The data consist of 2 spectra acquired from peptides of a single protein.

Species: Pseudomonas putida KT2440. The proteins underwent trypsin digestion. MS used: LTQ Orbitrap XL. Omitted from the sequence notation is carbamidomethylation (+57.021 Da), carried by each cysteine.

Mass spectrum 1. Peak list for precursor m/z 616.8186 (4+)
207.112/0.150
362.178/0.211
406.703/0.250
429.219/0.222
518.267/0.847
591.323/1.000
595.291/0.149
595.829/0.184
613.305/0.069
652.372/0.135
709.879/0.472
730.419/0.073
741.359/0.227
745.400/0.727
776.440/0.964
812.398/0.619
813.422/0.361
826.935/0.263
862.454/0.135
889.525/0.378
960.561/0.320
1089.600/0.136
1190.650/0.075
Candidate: TGRNPSQAYADLTEALGKPFATR
P(correct): 0.95
Could also be: none found
Peaks accounted for: y5+ at 591.323, y7+ at 776.440, y8+ at 889.525, y9+ at 960.561, y10+ at 1089.600, y11+ at 1190.650, y11++ at 595.829, y12++ at 652.372, y13++ at 709.879, y14++ at 745.400, y15++ at 826.935, y16++ at 862.454, b4+ at 429.219, b6+ at 613.305, b7+ at 741.359, b8+ at 812.398, b8++ at 406.703, b6-H2O+ at 595.291, b7-H2O++ at 362.178

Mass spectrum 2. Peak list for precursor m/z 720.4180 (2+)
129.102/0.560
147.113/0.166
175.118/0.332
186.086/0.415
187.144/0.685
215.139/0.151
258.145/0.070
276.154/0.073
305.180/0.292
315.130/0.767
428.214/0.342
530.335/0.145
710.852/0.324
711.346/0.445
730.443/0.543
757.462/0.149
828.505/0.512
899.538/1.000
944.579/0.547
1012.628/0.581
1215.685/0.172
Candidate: ANELLAANLAGVKR
P(correct): 0.99
Could also be: none found
Peaks accounted for: y1+ at 175.118, y5+ at 530.335, y7+ at 757.462, y8+ at 828.505, y9+ at 899.538, y10+ at 1012.628, b2+ at 186.086, b3+ at 315.130, b4+ at 428.214

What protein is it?
Phosphoglucomutase (pgm, Q88GY7).

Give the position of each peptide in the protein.
ANELLAANLAGVKR (178-191), TGRNPSQAYADLTEALGKPFATR (426-448).

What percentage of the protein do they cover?
Coverage 7% (37/545 residues).